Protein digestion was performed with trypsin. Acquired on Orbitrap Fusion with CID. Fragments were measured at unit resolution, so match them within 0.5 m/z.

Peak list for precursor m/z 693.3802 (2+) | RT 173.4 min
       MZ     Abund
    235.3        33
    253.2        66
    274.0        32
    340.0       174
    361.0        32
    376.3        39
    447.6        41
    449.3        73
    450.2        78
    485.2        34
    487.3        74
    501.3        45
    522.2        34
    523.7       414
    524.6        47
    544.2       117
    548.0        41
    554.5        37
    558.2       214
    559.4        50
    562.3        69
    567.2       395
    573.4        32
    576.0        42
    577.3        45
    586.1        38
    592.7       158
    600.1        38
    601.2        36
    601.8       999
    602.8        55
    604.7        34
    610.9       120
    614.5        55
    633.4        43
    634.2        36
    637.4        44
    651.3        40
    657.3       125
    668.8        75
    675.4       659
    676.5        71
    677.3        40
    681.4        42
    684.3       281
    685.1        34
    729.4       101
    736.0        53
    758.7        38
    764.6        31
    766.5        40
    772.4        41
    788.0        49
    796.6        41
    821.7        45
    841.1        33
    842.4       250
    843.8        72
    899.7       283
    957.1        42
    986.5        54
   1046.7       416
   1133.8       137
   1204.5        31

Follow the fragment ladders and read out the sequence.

Neutral precursor mass: 1384.746 Da, from m/z 693.3802 at charge 2+.

y series from the C-terminal end, starting value H2O + H+ (19.018):
y2 253.2: +234.2 = a gap consistent with A + Y, or F + S, or H + P, or M(+15.99) + S
y3 340.0: +86.8 = S
y4 487.3: +147.3 = F
y5 544.2: +56.9 = G
y6 657.3: +113.1 = L/I
y7 772.4: +115.1 = D
y9 986.5: +214.1 = a gap consistent with D + V, or L/I + T
Interval from the last y ion to the full peptide (MH+): 399.3 = a gap consistent with A + V, or G + L/I, after taking off the terminal +229.16

b series, read from the N-terminus, starting from a proton (1.007):
b(n) 501.3: +500.3 = a gap consistent with D + R, after taking off the terminal +229.16
b(n) 614.5: +113.2 = L/I
b(n) 729.4: +114.9 = D
b(n) 842.4: +113.0 = L/I
b(n) 899.7: +57.3 = G
b(n) 1046.7: +147.0 = F
b(n) 1133.8: +87.1 = S
Delta (MH+ - H2O - last b): 233.9 = a gap consistent with A + Y, or F + S, or H + P, or M(+15.99) + S

Joining the ladders at b 501.3 and y 986.5: 101.0 = T

Together the steps give [399.3 Da]TLDLGFS[234.2 Da], with each open stretch written as its mass. L stands for leucine or isoleucine, which have the same mass.

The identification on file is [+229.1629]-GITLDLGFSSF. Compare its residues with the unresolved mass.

Gap 399.3 -> [+229.1629]-GI (399.268)
Gap 234.2 -> SF (234.100)
Peptide mass: 1384.744 Da (calculated).

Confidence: 0.99
Matched peaks: b8 at 1046.7 | b7 at 899.7 | precursor-H2O++ at 684.3 | b6 at 842.4 | y3 at 340.0 | b9 at 1133.8 | y6 at 657.3 | y5 at 544.2 | b5 at 729.4 | y4 at 487.3 | y2 at 253.2 | b4 at 614.5 | y9 at 986.5 | b3 at 501.3 | y7 at 772.4